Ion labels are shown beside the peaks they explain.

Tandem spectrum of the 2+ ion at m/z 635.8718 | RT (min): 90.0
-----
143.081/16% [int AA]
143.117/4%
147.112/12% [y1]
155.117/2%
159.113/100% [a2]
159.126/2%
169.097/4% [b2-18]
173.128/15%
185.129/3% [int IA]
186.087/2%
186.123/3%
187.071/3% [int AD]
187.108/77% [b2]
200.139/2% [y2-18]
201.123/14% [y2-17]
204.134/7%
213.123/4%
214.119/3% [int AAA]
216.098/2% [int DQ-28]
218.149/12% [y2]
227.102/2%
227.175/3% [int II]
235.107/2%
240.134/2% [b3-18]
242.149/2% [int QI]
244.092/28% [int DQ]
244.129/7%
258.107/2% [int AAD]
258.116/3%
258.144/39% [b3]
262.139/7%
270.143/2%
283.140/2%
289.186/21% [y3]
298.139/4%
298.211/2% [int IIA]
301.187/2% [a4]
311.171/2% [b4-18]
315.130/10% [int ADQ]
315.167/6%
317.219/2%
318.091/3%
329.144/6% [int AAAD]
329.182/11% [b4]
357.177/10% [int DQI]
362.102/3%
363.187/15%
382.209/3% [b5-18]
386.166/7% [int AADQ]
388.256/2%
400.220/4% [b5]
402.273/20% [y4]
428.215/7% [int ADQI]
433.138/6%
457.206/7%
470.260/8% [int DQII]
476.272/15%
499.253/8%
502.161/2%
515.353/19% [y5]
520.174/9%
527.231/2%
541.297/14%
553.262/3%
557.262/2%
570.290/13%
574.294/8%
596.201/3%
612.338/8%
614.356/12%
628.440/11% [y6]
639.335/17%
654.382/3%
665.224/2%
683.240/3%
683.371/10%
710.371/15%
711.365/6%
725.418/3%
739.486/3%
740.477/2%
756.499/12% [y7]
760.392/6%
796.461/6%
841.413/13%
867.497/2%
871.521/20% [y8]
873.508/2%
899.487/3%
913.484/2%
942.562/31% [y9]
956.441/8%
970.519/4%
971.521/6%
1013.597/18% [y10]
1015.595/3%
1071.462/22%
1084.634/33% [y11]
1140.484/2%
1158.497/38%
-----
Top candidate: SVAAADQIIIAAK, high, 99%
PTMs: none
Precursor error: -0.2 ppm
Share of listed intensity explained: 60%
Backbone bonds with an ion: 11 of 12
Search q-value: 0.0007
Observed mass: 1269.729 Da
Order not shown by the fragments: S1-V2

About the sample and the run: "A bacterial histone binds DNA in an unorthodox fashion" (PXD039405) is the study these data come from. Recorded for this sample: organism: Bdellovibrio bacteriovorus; material: cells; extract: whole cell extract; method: Q Exactive, HCD, 120 min gradient. Protein digestion was performed with trypsin. The fragments were produced by HCD.